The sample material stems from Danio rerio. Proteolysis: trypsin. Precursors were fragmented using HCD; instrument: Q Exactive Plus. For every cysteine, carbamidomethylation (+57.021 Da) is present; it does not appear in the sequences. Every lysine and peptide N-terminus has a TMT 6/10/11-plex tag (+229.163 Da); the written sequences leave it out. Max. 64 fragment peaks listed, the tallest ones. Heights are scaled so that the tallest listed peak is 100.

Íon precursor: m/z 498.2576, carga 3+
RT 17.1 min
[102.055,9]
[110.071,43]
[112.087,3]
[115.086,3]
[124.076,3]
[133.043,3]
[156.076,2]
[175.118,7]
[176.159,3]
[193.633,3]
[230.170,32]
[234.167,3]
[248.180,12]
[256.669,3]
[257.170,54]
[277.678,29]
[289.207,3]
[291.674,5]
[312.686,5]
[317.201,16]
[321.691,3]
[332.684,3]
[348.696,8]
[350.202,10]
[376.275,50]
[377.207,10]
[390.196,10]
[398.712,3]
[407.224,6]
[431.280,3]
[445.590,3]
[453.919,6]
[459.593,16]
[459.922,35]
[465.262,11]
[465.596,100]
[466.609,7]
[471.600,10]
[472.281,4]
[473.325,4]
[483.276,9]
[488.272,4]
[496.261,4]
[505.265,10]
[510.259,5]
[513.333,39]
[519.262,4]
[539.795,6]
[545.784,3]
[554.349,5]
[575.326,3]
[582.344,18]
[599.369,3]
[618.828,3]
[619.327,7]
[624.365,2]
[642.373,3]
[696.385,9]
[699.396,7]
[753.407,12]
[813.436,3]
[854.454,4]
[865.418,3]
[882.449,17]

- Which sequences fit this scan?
  1) SPS[+79.9663]VNGEHK, 98%

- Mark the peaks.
  immonium E = 102.06 | immonium H = 110.07 | intact tag = 230.17 | y2++ = 257.17 | a1 = 289.21 | y3-H2O++ = 312.69 | b1 = 317.20 | y3++ = 321.69 | y4++ = 350.20 | y1 = 376.28 | y5-NH3++ = 398.71 | y5++ = 407.22 | precursor-H3PO4+++ = 465.60 | b3-H3PO4 = 483.28 | b8-H3PO4++ = 510.26 | y2 = 513.33 | y8-H3PO4++ = 539.80 | b4-H3PO4 = 582.34 | y3-H2O = 624.37 | y3 = 642.37 | b5-H3PO4 = 696.39 | y4 = 699.40 | b6-H3PO4 = 753.41 | y5 = 813.44 | b7-H3PO4 = 882.45

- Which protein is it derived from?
  F-BAR and double SH3 domains protein 2 isoform X1 (fchsd2, A0AC58HWC8), residues 707 to 715.